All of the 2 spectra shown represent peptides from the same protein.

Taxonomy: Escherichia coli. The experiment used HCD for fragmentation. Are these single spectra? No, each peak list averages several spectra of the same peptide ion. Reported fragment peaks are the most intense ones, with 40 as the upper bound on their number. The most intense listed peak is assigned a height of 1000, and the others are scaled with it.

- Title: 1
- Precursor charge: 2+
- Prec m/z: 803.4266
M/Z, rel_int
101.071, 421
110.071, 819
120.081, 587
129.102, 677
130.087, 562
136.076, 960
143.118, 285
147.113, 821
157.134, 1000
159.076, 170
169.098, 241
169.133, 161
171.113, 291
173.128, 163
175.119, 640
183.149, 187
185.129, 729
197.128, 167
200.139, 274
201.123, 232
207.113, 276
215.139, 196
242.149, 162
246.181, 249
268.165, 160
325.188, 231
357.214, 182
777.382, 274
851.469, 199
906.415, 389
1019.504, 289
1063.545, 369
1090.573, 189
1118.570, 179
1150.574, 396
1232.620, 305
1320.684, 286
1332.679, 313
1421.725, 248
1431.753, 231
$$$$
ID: ALTGLSPDEIVNQVK + a sodium ion in place of a proton (+21.982 Da) (site open) (prob. 0.99)
Annotation: {"101.071": "imm. Q", "129.102": "y(1)-H2O", "130.087": "y(1)-NH3", "143.118": "internal GL-CO", "147.113": "y(1)", "157.134": "a(2)", "159.076": "internal TG", "171.113": "internal GL", "173.128": "internal LS-CO", "185.129": "b(2)", "197.128": "internal LT-H2O", "201.123": "internal LS", "215.139": "internal LT", "246.181": "y(2)", "268.165": "b(3)-H2O", "325.188": "b(4)-H2O", "357.214": "y(3)-NH3", "851.469": "y(7)", "906.415": "b(9)", "1019.504": "b(10)", "1063.545": "y(9)", "1090.573": "a(11)", "1118.570": "b(11)", "1150.574": "y(10)", "1232.620": "b(12)", "1320.684": "y(12)", "1421.725": "y(13)"}

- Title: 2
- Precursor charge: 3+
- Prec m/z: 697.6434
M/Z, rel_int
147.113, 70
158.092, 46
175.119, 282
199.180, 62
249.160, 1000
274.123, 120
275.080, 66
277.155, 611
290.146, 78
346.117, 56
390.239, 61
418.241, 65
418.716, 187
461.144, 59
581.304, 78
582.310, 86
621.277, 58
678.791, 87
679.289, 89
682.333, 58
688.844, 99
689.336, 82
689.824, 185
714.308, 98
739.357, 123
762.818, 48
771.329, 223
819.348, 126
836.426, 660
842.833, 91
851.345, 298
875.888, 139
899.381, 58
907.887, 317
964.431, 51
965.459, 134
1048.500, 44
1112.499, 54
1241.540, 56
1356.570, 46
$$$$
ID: YLLC(+57.02)NADEM(+15.99)EPGTYKDR (prob. 0.99)
Annotation: {"158.092": "y(1)-NH3", "175.119": "y(1)", "249.160": "a(2)", "274.123": "internal LC(+57.02)", "275.080": "internal C(+57.02)N", "277.155": "b(2)", "290.146": "y(2)", "346.117": "internal C(+57.02)NA", "390.239": "b(3)", "418.241": "y(3)", "418.716": "y(7)++", "461.144": "internal C(+57.02)NAD", "581.304": "y(4)", "621.277": "y(10)++", "678.791": "y(11)++", "679.289": "y(11)++ iso1", "714.308": "y(12)++", "762.818": "y(13)-NH3++", "771.329": "y(13)++", "819.348": "y(14)-CH4SO++", "836.426": "y(7)", "842.833": "y(14)-NH3++", "851.345": "y(14)++", "875.888": "y(15)-CH4SO++", "899.381": "y(15)-NH3++", "907.887": "y(15)++", "964.431": "y(16)++", "965.459": "y(8)", "1048.500": "y(9)-CH4SO", "1112.499": "y(9)", "1241.540": "y(10)", "1356.570": "y(11)"}

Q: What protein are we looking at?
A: NADH-quinone oxidoreductase subunit F (nuoF, P31979).

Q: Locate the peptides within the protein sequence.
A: ALTGLSPDEIVNQVK (41-55), YLLCNADEMEPGTYKDR (86-102).

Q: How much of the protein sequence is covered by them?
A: 32 of 445 amino acid residues (7%).